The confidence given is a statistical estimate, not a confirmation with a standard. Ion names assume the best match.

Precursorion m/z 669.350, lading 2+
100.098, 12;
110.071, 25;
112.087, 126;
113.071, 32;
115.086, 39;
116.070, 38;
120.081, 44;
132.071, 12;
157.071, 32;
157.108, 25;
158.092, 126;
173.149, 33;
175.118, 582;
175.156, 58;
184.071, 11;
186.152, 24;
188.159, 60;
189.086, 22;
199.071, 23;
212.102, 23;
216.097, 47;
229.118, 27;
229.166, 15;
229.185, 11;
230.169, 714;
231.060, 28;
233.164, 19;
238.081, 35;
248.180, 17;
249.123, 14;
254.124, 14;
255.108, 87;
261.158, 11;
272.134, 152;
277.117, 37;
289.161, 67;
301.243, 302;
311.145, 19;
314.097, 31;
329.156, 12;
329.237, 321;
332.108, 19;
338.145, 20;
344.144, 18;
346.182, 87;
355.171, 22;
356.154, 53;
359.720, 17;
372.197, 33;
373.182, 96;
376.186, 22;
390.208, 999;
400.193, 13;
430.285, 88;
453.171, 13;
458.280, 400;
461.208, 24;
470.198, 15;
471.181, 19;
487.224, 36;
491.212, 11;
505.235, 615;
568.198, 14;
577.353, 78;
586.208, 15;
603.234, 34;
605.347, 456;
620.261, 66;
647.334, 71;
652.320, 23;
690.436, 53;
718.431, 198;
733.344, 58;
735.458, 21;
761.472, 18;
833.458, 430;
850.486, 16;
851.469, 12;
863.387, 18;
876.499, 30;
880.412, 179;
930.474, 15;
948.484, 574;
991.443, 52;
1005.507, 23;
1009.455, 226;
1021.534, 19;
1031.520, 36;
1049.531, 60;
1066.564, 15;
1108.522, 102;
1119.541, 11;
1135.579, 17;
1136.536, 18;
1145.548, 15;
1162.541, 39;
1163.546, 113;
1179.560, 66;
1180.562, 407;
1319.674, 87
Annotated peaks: 175.118 y1 +R | 289.161 y2 +N | 390.208 y3 +T | 505.235 y4 +D | 620.261 y5 +D | 733.344 y6 +I | 880.412 y7 +F | 1009.455 y8 +E | 329.237 b1 +(+229.16)-V | 458.280 b2 +E | 605.347 b3 +F | 718.431 b4 +I | 833.458 b5 +D | 948.484 b6 +D | 1049.531 b7 +T | 157.108 y1-H2O | 158.092 y1-NH3 | 272.134 y2-NH3 | 372.197 y3-H2O | 373.182 y3-NH3 | 487.224 y4-H2O | 603.234 y5-NH3 | 863.387 y7-NH3 | 991.443 y8-H2O | 930.474 b6-H2O | 1031.520 b7-H2O | 301.243 a1 | 430.285 a2 | 577.353 a3 | 690.436 a4 | 1021.534 a7 | 216.097 int. TN | 229.118 int. ID | 231.060 int. DD | 233.164 int. FI-CO | 249.123 int. EF-CO | 261.158 int. FI | 277.117 int. EF | 314.097 int. DDT-H2O | 332.108 int. DDT | 344.144 int. IDD | 376.186 int. FID | 491.212 int. FIDD | 112.087 immonium R-NH3 | 120.081 immonium F | 230.169 cleaved tag
Candidate peptides:
* (+229.16)-VEFIDDTNR, probability 99%
Modifications: a TMT 6/10/11-plex tag on the N-terminus
Molecular formula: C55[13C]4H93N14[15N]O20
Theoretical neutral mass: 1336.6826 Da
Matched intensity: 78%
Cleavages seen: 8 of 8
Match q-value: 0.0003
Protein's organism: Nematostella vectensis
Precursor neutral mass: 1336.685 Da
Residues the ladder does not order: none

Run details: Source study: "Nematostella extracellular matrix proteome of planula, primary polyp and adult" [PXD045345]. The sample analysed here came from Nematostella vectensis. Sample conditions: material: decellularized mesoglea (extracellular matrix). The digesting enzyme was trypsin. The mass spectrometer was Q Exactive.